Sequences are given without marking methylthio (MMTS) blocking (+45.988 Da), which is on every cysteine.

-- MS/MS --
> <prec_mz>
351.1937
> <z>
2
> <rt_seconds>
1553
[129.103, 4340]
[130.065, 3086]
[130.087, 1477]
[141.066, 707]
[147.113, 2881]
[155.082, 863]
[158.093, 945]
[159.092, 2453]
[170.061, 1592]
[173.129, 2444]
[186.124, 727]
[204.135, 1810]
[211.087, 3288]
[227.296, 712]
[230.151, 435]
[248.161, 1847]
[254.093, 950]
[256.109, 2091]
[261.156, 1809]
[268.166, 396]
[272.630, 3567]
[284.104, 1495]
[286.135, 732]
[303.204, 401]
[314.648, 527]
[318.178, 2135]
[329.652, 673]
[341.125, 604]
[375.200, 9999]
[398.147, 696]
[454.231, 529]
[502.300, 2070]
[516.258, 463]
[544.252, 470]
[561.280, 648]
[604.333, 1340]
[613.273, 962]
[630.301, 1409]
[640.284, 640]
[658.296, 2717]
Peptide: PGLADTK [90%]
Elemental formula: C30H52N8O11; Calculated monoisotopic mass: 700.3756 Da; Precursor mass error: -3.9 ppm; Share of listed intensity explained: 21%; Backbone bonds with an ion: 5 of 6; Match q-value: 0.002; Order not fixed by the main ion series: A4-D5
Peaks accounted for: 129.10 -> y1-H2O; 130.09 -> y1-NH3; 147.11 -> y1; 155.08 -> b2; 230.15 -> y2-H2O; 248.16 -> y2; 268.17 -> b3; 454.23 -> b5; 604.33 -> y6

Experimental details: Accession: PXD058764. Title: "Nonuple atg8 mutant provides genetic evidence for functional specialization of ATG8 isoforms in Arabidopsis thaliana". Organism: Arabidopsis thaliana. Experimental condition: strain: Col-0; material: seedlings, 7-day-old; extract: streptavidin pull-down of biotinylated proteins, on-bead trypsin digest. Digested with trypsin. The instrument in this experiment was Orbitrap Exploris 480; ions were fragmented by HCD.